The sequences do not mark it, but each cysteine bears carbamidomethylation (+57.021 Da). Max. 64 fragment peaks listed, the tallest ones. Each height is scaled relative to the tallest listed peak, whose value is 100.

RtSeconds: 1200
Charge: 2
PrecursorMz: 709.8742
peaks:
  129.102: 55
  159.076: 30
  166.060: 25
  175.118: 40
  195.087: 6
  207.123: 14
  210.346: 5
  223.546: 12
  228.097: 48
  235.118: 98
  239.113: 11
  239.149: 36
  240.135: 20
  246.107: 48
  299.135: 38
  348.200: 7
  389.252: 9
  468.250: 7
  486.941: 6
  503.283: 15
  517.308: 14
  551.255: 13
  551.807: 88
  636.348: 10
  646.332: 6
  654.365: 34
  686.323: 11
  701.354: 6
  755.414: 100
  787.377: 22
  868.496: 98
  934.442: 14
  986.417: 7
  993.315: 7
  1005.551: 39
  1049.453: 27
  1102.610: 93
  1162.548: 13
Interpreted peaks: y1 +R 175.118, y3 +TL 389.252, y4 +Q 517.308, y5 +H 654.365, y6 +T 755.414, y7 +L 868.496, y8 +H 1005.551, y8 2+ 503.283, y9 +P 1102.610, y9 2+ 551.807, b2 +TG 159.076, b3 +S 246.107, b6 +APH 551.255, b3-H2O 228.097, b4-H2O 299.135, b7-H2O 646.332, internal-PH-CO 207.123, internal-PH 235.118, internal-TH 239.113, internal-PHL 348.200
Peptide call: TGSAPHLTHQTLR
Posterior probability: 0.99
Formula: C60H99N21O19; Theoretical neutral mass: 1417.7426 Da; Error: -6.2 ppm; Matched intensity: 74%; Cleavages seen: 10 of 12; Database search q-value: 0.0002; Protein: Queuine tRNA-ribosyltransferase accessory subunit 2 (Qtrt2, B8ZXI1); Protein positions: 39-51; Measured neutral mass: 1417.734 Da

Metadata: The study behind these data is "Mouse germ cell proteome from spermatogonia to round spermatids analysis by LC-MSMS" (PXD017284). The sample derives from Mus musculus. Sample details: material: male germ cells; fraction: fraction 3. Enzyme used for proteolysis: trypsin. The peptide ions were fragmented by HCD; the mass spectrometer was Q Exactive HF.